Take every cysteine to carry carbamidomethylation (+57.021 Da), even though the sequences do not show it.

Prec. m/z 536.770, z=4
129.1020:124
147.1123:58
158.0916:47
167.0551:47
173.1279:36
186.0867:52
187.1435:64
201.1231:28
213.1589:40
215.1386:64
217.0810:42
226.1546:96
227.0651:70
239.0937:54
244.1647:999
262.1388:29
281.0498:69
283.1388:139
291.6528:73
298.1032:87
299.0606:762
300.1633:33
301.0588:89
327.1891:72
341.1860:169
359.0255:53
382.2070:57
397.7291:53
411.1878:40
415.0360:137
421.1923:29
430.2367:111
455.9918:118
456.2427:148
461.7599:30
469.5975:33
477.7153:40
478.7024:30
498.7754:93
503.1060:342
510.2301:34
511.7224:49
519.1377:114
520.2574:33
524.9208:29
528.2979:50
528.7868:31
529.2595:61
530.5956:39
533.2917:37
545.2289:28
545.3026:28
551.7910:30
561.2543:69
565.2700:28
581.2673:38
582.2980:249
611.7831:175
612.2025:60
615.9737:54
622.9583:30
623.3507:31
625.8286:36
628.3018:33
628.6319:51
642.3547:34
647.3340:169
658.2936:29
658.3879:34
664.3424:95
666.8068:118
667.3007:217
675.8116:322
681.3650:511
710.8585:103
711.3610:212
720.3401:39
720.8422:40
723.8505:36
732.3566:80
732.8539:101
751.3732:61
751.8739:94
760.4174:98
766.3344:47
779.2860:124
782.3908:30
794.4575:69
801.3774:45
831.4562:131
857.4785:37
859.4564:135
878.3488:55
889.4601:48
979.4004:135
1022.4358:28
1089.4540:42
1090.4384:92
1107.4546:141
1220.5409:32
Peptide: NGKPGQVIQTVSAM[Oxidation]DKDDPK, probability 0.90
Mods: oxidation on M14
Cleavages seen: 9 of 19
Neutral mass: 2143.051 Da
What each peak is: 147.11: y1+, 244.16: y2+, 1022.44: y9+, 511.72: y9++, 561.25: y10++, 611.78: y11++, 675.81: y12++, 732.36: y13++, 300.16: b3+, 582.30: b6+, 291.65: b6++, 681.37: b7+, 341.19: b7++, 794.46: b8+, 397.73: b8++, 461.76: b9++, 129.10: y1-H2O+, 226.15: y2-H2O+, 529.26: y10-CH4SO++, 666.81: y12-H2O++, 667.30: y12-NH3++, 283.14: b3-NH3+, 565.27: b6-NH3+, 664.34: b7-NH3+, 382.21: int. PGQV, 623.35: int. PGQVIQ, 732.85: y13++ isotope

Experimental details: Sample organism: Homo sapiens. Fragmentation by HCD.